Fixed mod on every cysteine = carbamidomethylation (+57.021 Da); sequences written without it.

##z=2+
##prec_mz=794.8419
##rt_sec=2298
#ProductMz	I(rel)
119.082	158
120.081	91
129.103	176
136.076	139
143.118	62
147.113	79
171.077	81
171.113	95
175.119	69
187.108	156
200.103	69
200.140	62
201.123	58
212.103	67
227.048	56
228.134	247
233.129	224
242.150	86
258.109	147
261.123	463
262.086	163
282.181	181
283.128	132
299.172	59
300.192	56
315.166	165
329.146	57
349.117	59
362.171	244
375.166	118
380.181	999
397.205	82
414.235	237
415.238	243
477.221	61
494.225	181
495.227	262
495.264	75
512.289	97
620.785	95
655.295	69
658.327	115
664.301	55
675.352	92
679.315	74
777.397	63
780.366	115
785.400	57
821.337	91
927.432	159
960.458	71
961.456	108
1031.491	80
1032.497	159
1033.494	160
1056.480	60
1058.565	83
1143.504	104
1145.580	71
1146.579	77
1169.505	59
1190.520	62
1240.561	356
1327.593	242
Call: TCSPSEFTCSLSGR, 0.99
Modifications: only the fixed ones
Backbone bonds with an ion: 8 of 13
Measured neutral mass: 1587.669 Da
Peak identities:
1240.561  y11
1327.593  y12
262.086  b2
927.432  y8
780.366  y7
1143.504  y10
620.785  y11^2
120.081  Imm-F
679.315  y6
175.119  y1
655.295  y12-H2O^2
1056.480  y9
349.117  b3
664.301  y12^2

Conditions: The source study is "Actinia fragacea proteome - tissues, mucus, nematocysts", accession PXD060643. Origin (species): Actinia fragacea. Sample conditions: extract: SDT buffer protein extract, trypsin digest. Protease for the digest: trypsin. Measured on Q Exactive HF (HCD).